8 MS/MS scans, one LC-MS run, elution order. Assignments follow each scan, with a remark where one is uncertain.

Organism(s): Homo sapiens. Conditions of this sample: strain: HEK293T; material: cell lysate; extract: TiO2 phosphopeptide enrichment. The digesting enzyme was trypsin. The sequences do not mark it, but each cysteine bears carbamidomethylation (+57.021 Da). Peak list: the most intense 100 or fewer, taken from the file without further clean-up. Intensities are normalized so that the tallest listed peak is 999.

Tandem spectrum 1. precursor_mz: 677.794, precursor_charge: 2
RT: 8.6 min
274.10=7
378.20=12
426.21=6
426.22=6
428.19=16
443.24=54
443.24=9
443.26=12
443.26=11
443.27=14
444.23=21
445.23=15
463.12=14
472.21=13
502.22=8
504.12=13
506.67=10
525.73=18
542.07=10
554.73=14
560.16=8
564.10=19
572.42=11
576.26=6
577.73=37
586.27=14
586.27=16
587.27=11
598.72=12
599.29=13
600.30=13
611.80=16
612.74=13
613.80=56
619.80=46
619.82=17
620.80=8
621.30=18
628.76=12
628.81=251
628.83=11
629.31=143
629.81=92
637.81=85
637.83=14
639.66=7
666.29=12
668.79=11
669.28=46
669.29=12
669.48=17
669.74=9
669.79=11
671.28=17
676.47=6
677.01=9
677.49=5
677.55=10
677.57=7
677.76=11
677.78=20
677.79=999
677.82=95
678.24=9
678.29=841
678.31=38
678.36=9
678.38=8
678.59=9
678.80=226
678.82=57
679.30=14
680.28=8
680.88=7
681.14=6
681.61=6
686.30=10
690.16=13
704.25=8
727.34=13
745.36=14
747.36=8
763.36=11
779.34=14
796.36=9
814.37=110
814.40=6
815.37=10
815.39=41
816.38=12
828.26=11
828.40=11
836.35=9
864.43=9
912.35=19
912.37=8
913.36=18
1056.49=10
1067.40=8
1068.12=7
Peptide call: ISGEDRSS(ph)PGNR - 0.95
Modified residues: phosphorylation on S8; Cleavages seen: 4 of 11
Ion assignments:
274.10,internal SGE
378.20,y7-H3PO4++
426.21,y4-NH3
443.24,y4
502.22,b5
577.73,y10++
599.29,y6-H3PO4
612.74,y11-NH3++
628.81,parent-H3PO4++
629.31,parent-H3PO4++ iso1
629.81,parent-H3PO4++ iso2
668.79,parent-H2O++
669.28,parent-NH3++
669.29,parent-H2O++ iso1
677.79,parent++
678.29,parent++ iso1
727.34,b7-H2O
745.36,b7
814.37,b8-H3PO4
836.35,y7-NH3
912.35,b8
1056.49,y10-H3PO4

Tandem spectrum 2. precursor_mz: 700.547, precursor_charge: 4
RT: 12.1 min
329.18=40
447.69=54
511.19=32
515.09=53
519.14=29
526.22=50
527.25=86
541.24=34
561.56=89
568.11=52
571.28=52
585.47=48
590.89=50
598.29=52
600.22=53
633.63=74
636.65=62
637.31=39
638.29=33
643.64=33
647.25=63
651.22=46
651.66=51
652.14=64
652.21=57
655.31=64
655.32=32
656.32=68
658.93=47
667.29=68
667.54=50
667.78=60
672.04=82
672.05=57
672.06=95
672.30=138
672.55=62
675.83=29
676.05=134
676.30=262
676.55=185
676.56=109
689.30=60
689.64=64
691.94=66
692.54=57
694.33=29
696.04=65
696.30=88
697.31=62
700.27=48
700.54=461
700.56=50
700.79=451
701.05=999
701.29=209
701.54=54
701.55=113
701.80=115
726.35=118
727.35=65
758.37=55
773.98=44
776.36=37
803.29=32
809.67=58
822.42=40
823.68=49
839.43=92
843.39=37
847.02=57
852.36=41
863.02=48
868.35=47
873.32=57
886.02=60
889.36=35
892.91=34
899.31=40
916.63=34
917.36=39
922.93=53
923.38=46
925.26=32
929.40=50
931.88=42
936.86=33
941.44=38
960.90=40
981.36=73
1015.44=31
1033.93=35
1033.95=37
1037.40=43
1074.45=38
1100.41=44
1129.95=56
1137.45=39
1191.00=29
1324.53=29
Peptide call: KSDGACDSPSS(ph)DKENSSQIAQDHQK - 0.40 or KSDGACDS(ph)PSSDKENSSQIAQDHQK - 0.25 or KSDGACDSPSSDKENS(ph)SQIAQDHQK - 0.10 or KSDGACDSPSSDKENSS(ph)QIAQDHQK - 0.05 or anything else - 0.20
Ion assignments for the leading candidate:
329.18,internal SQI
527.25,y4
571.28,y10++
637.31,y5-H2O
638.29,y5-NH3
655.32,y5
676.05,parent-H3PO4++++
676.30,parent-H3PO4++++ iso1
676.55,parent-H3PO4++++ iso2
689.30,y18+++
689.64,y18+++ iso1
691.94,b19+++
696.04,parent-H2O++++
696.30,parent-NH3++++
700.54,parent++++
700.79,parent++++ iso1
701.05,parent++++ iso2
701.29,parent++++ iso3
726.35,y6
727.35,y6 iso1
803.29,b8-H2O
822.42,y7-NH3
823.68,y22+++
839.43,y7
873.32,b16++
889.36,y15-NH3++
931.88,b18-H3PO4++
1037.40,b19++

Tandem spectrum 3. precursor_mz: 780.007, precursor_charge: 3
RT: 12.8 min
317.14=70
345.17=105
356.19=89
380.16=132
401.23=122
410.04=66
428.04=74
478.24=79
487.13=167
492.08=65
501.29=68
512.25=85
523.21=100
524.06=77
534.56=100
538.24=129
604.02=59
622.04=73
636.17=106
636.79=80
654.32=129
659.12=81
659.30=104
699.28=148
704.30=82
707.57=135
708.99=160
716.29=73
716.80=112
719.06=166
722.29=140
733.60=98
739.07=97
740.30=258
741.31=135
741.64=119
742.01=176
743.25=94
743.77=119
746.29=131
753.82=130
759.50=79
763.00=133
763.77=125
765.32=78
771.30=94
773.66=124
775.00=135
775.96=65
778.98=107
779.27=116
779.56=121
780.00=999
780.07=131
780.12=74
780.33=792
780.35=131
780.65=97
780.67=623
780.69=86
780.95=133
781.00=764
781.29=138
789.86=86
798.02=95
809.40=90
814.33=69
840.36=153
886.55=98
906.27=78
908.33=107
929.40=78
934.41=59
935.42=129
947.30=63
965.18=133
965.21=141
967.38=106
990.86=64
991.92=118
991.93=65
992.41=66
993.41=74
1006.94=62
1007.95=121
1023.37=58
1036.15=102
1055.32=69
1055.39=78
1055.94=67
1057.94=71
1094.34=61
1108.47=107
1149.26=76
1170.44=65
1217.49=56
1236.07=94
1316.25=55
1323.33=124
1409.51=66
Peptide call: VQQSSESSTSSPS(ph)QHEATPGAR - 0.25 or VQQSSESSTSSPSQHEAT(ph)PGAR - 0.25 or VQQSSESSTSS(ph)PSQHEATPGAR - 0.25 or VQQSSESSTS(ph)SPSQHEATPGAR - 0.05 or anything else - 0.20
Ion assignments for the leading candidate:
356.19,b3
501.29,y5
512.25,b5-H2O
659.30,b6
704.30,y20+++
780.00,parent+++
780.33,parent+++ iso1
780.67,parent+++ iso2
781.00,parent+++ iso3
840.36,y16++
934.41,b9
991.92,y19++
1006.94,y20-H3PO4++
1055.94,y20++
1108.47,b11

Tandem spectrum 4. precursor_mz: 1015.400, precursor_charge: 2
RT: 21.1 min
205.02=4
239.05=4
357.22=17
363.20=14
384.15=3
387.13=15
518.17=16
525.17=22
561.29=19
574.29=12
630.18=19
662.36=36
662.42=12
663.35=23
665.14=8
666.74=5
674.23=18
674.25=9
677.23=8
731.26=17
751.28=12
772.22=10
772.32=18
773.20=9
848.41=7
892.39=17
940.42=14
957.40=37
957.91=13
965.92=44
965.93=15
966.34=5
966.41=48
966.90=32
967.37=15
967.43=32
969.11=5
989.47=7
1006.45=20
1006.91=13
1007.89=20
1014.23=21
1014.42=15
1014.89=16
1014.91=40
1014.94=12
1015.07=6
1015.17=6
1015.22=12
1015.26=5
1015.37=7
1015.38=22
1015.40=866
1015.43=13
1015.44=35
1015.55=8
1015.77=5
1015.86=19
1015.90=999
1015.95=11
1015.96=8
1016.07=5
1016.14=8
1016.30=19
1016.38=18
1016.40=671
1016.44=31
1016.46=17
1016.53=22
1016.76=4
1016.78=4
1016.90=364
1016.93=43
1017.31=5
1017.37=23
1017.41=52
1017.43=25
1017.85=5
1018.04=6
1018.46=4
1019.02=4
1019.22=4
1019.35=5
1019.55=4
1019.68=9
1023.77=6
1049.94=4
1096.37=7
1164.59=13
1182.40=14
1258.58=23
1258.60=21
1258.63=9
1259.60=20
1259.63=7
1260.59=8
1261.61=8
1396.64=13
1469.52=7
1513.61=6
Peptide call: MPCESS(ph)PPESADTPTSTR - 0.65 or MPCES(ph)SPPESADTPTSTR - 0.25
Ion assignments for the leading candidate:
363.20,y3
518.17,b4
561.29,y5
662.36,y6
663.35,y6 iso1
674.23,b6-H3PO4
772.22,b6
848.41,y8
1006.91,parent-NH3++
1015.40,parent++
1182.40,b10
1258.60,y12
1259.60,y12 iso1
1469.52,b13

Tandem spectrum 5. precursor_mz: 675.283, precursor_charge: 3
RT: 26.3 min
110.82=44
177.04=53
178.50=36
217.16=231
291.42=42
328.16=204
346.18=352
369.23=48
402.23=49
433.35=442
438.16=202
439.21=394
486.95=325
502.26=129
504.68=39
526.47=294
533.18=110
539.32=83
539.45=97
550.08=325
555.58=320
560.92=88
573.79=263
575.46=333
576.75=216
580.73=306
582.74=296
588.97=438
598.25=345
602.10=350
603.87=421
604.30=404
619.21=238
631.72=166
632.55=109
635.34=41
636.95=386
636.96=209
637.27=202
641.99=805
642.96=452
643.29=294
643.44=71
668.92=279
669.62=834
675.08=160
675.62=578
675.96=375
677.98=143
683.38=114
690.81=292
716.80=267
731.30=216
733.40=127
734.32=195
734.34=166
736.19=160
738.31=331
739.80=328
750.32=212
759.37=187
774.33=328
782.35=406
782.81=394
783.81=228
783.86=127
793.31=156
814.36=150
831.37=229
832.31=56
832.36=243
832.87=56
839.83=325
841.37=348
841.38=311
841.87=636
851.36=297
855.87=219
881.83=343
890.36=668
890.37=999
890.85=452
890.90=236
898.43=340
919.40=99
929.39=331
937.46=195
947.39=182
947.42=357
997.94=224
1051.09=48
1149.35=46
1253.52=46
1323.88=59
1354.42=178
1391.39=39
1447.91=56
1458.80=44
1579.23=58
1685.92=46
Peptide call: MITNSLNHDS(ph)PPST(ph)PPR - 0.60 or MITNSLNHDS(ph)PPS(ph)TPPR - 0.35
Ion assignments for the leading candidate:
328.16,b3-H2O
346.18,b3
369.23,y3
576.75,y10-H3PO4++
637.27,y5
669.62,parent-NH3+++
733.40,y7-H3PO4
734.32,y6
782.81,y13++
814.36,y7-NH3
831.37,y7
839.83,y14++
841.37,y15-H3PO4++
841.87,y15-H3PO4++ iso1
881.83,y15-NH3++
890.36,y15++
890.85,y15++ iso1

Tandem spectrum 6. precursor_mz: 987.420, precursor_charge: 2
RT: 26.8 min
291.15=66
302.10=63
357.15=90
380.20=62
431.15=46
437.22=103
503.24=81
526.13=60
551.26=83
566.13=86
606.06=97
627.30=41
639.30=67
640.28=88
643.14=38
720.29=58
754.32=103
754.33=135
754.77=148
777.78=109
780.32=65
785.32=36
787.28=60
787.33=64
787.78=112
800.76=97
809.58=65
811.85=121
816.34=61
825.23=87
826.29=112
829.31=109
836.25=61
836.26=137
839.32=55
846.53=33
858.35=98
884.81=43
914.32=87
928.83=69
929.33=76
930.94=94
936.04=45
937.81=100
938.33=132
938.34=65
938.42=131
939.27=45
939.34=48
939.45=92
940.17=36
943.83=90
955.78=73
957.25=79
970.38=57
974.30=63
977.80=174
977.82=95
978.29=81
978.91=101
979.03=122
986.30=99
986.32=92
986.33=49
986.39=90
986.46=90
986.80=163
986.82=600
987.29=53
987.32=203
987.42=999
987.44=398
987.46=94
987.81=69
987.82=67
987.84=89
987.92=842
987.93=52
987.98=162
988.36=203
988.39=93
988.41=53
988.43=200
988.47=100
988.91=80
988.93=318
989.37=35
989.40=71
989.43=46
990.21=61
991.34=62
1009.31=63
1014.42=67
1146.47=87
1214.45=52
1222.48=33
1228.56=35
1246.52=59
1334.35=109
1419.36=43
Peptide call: no confident match

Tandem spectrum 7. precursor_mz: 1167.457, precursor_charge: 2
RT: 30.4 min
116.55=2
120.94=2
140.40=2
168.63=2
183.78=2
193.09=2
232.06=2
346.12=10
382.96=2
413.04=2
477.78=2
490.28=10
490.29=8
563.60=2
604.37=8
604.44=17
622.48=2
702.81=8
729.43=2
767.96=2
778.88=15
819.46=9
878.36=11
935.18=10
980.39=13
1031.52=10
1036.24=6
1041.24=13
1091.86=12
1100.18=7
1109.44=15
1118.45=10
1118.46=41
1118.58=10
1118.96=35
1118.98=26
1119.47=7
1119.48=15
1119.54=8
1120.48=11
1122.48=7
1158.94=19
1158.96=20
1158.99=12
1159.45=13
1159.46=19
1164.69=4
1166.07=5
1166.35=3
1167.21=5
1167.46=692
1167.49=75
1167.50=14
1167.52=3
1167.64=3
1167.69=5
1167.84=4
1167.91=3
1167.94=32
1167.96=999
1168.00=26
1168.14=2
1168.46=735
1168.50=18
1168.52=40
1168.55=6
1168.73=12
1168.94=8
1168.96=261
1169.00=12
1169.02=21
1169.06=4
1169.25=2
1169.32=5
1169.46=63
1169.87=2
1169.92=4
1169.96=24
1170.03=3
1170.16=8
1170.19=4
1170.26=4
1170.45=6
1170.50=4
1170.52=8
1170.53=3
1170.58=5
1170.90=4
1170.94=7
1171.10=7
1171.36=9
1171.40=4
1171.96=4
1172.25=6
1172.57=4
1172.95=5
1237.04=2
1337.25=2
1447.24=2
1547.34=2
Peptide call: unidentified

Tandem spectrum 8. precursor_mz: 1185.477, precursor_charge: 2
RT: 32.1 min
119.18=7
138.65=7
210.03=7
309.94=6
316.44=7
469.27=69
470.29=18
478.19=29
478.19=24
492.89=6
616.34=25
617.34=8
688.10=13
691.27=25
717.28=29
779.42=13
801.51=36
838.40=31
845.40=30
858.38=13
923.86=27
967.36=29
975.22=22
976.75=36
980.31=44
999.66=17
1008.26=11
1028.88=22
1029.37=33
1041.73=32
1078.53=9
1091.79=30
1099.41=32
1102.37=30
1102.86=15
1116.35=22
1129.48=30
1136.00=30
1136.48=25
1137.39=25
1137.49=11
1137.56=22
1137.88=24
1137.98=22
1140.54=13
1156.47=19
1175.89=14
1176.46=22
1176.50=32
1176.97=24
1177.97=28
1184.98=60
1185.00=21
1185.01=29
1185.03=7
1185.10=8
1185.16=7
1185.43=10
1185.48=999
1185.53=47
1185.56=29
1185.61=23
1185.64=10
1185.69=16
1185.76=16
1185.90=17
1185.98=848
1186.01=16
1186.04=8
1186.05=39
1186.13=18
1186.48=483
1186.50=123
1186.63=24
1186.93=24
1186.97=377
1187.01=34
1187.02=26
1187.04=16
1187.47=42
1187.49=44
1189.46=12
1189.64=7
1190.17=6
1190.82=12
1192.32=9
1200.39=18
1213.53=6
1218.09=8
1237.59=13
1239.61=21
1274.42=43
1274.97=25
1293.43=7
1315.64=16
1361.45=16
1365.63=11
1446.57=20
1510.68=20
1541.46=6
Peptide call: FNSESES(ph)GSEASSPDYFGPPAK - 0.40 or FNSES(ph)ESGSEASSPDYFGPPAK - 0.25 or FNSESESGS(ph)EASSPDYFGPPAK - 0.15 or anything else - 0.20
Ion assignments for the leading candidate:
469.27,y5
478.19,b4
616.34,y6
779.42,y7
1078.53,y10
1116.35,b10-H2O
1136.48,parent-H3PO4++
1176.46,parent-H2O++
1185.48,parent++
1274.42,b12-H2O
1361.45,b13-H2O
1365.63,y13